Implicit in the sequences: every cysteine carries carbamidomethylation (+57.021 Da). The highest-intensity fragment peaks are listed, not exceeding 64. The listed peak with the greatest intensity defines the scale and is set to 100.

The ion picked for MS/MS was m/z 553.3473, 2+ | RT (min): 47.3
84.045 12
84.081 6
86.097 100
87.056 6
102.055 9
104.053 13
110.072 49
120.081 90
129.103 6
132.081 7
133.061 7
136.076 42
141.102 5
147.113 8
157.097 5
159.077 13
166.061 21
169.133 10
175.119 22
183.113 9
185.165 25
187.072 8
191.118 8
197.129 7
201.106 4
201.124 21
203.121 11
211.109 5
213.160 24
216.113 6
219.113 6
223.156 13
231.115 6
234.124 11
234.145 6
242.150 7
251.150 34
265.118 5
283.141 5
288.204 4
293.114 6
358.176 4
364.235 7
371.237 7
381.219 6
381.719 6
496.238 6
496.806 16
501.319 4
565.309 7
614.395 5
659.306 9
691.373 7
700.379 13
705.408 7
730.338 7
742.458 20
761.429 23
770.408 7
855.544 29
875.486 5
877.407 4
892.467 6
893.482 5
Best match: IHLQLVNIR [confident]
Mods: none
Mass error: +3.0 ppm
Share of listed intensity explained: 37%
Neutral mass: 1104.680 Da
Peptide ends: one end was not made by the enzyme
Peak assignments: 84.045 [Q-NH3 immonium], 86.097 [L/I immonium], 87.056 [N immonium], 110.072 [H immonium], 175.119 [y1], 223.156 [a2], 251.150 [b2], 288.204 [y2], 364.235 [b3], 496.806 [y8++], 501.319 [y4], 614.395 [y5], 742.458 [y6], 855.544 [y7]

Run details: Proteolytic enzyme: trypsin. Fragmented by HCD.